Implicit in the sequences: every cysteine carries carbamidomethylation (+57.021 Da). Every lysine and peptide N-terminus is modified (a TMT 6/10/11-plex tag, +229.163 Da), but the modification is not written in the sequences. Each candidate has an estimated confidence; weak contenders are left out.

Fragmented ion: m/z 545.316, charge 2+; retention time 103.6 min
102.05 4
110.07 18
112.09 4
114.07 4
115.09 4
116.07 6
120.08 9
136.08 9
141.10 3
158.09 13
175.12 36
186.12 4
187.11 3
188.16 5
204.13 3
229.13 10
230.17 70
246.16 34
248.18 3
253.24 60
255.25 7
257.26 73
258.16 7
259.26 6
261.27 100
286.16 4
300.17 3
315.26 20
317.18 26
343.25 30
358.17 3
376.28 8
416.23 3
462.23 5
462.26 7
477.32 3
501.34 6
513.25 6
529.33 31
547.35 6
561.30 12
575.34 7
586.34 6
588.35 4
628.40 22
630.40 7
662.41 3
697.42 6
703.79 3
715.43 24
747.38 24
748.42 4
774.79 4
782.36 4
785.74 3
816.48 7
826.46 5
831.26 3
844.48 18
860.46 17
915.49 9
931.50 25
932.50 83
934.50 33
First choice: LWVSEAR
Probability: 0.99
Mods: only the fixed ones
Monoisotopic mass: 1088.6181 Da
Taxon: Mytilus galloprovincialis
Order taken from the database: none
Annotated peaks: tag ion at 230.17 | y1 at 175.12 | y2 at 246.16 | b2 at 529.33 | b1 at 343.25 | b4 at 715.43 | y6 at 747.38 | b3 at 628.40 | a1 at 315.26 | b5 at 844.48 | y1-NH3 at 158.09 | y5 at 561.30 | y2-NH3 at 229.13 | a5 at 816.48 | a2 at 501.34 | b4-H2O at 697.42 | y4 at 462.23 | b5-H2O at 826.46 | imm(E) at 102.05 | imm(R-NH3) at 112.09 | y3-NH3 at 358.17

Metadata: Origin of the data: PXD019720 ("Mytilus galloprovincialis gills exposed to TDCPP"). Sample origin: Mytilus galloprovincialis. The sample: run type: fraction series; material: gills; mixed conditions: control, solvent control (acetone) and TDCPP 10 µg/L at 7 and 28 days; extract: high pH reversed-phase peptide fraction; fraction: fraction 6. Peptides were produced with trypsin as the protease. Instrument used: LTQ Orbitrap Elite.